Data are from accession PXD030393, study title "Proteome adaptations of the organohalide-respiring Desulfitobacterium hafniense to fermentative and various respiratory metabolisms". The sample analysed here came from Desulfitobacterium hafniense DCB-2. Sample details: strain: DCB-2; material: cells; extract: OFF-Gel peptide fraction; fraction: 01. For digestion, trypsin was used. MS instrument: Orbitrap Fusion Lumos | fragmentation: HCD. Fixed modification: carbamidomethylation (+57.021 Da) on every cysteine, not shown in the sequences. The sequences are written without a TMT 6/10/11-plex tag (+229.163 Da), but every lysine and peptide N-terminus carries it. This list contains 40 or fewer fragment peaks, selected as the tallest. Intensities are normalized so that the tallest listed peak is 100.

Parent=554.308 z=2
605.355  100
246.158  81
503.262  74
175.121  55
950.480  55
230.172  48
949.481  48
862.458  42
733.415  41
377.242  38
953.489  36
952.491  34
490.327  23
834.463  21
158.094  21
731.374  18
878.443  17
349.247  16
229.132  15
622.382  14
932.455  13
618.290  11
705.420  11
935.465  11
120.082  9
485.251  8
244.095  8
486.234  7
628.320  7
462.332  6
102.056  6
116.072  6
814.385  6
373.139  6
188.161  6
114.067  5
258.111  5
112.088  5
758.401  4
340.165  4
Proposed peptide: FIDQEAR (prob. 0.99)
PTMs: only the fixed ones
Formula: C46[13C]4H79N12[15N]O15
Intensity explained: 72%
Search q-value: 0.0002
From protein: Metallophosphoesterase (Dhaf_3102, B8G064)
Residues: 78-84
Protein's organism: Desulfitobacterium hafniense
Observed mass: 1106.601 Da
Order not fixed by the main ion series: none
Peak identities:
  175.12 y1
  246.16 y2
  503.26 y4
  618.29 y5
  731.37 y6
  377.24 b1
  490.33 b2
  605.36 b3
  733.42 b4
  862.46 b5
  158.09 y1-NH3
  229.13 y2-NH3
  485.25 y4-H2O
  486.23 y4-NH3
  349.25 a1
  462.33 a2
  705.42 a4
  834.46 a5
  244.10 int DQ
  258.11 int QE
  373.14 int DQE
  102.06 imm(E)
  112.09 imm(R-NH3)
  120.08 imm(F)
  230.17 cleaved tag